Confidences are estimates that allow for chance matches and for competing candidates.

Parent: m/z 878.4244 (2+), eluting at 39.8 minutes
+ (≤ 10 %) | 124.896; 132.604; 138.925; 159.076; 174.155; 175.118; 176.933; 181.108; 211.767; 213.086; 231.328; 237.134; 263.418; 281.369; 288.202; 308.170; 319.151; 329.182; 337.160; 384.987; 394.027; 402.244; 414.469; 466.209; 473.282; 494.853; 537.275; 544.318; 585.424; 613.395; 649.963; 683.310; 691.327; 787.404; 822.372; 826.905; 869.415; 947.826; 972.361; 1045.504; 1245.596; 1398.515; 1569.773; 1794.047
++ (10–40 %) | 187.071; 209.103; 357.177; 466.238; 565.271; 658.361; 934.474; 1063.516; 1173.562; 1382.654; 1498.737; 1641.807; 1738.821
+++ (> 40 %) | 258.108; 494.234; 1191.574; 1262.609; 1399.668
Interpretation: DAAVHAQEFENAANLR 0.99
Mods: none
Molecular formula: C74H114N24O26
Monoisotopic mass: 1754.8336 Da
Error: +0.4 ppm
Bond coverage: 14 of 15
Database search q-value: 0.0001
Protein: ATP-dependent Clp protease ATP-binding subunit ClpC (clpC, Q99W78)
Observed mass: 1754.834 Da
Residues whose order the peaks leave open: D1-A2
Interpreted peaks: a2 at 159.076; y1 at 175.118; HA-CO internal at 181.108; b2 at 187.071; HA internal at 209.103; VH internal at 237.134; b3 at 258.108; y2 at 288.202; AVH internal at 308.170; a4 at 329.182; HAQ internal at 337.160; b4 at 357.177; y3 at 402.244; a5 at 466.238; y4 at 473.282; b5 at 494.234; a6 at 537.275; y5 at 544.318; b6 at 565.271; y6 at 658.361; y12-H2O^2 at 691.327; y7 at 787.404; b8 at 822.372; precursor-H2O^2 at 869.415; y8 at 934.474; y9-H2O at 1045.504; y9 at 1063.516; y10-H2O at 1173.562; y10 at 1191.574; y11 at 1262.609; y12 at 1399.668; y13 at 1498.737; y14 at 1569.773

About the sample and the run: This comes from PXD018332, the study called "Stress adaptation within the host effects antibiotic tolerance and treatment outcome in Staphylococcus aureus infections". The sample is from Staphylococcus aureus. Experimental condition: extract: insoluble protein fraction, trypsin digest. The peptides result from digestion with trypsin. Spectra were acquired on Q Exactive.